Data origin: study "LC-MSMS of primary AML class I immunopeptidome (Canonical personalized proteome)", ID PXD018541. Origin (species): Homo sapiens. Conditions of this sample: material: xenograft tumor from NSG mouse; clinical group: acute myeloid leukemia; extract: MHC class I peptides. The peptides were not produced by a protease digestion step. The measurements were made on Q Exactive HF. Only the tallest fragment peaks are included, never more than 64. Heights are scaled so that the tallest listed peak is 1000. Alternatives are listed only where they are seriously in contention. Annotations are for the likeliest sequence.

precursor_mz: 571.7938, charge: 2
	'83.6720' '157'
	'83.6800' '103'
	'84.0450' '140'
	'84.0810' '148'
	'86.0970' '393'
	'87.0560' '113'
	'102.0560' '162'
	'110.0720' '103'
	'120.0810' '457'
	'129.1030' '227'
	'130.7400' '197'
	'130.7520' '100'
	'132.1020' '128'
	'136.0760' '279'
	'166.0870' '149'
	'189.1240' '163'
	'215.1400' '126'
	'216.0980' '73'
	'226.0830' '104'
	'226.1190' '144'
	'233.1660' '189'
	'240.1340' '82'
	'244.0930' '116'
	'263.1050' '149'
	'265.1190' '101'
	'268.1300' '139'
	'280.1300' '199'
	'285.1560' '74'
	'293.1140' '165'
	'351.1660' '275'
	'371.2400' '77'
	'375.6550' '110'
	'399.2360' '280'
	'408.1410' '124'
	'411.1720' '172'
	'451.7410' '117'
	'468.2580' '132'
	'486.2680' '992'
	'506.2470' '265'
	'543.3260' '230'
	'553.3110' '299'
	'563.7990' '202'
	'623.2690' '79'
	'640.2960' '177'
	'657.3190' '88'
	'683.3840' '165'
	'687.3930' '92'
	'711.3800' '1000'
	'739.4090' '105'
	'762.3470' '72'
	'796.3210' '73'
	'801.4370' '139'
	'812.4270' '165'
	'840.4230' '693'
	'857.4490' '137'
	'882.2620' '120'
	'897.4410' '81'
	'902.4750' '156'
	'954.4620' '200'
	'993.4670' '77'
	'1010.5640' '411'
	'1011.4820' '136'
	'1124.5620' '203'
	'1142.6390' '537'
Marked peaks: y1 +L = 132.1020 | y2 +G = 189.1240 | y6 = 657.3190 | b3 +REI = 399.2360 | b4 +S = 486.2680 | b6 +PQ = 711.3800 | b7 +E = 840.4230 | b8 +N = 954.4620 | b9 +G = 1011.4820 | b9²⁺ = 506.2470 | y3-H2O = 285.1560 | y6-NH3 = 640.2960 | b4-H2O = 468.2580 | a3 = 371.2400 | a6 = 683.3840 | a7 = 812.4270 | Imm-E-H2O = 84.0450 | Imm-L/I = 86.0970 | Imm-N = 87.0560 | Imm-E = 102.0560
Peptide matches:
#1 REISPQENGL - 99%
Mods: none
Elemental formula: C47H79N15O18
Error: +0.3 ppm
Bond coverage: 6 of 9
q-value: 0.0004
Protein: Transcription factor TFIIIB component B'' homolog (BDP1, A6H8Y1)
Residues: 1096-1105
Taxon: Homo sapiens
Observed mass: 1141.573 Da
Order not fixed by the main ion series: R1-I3, P5-Q6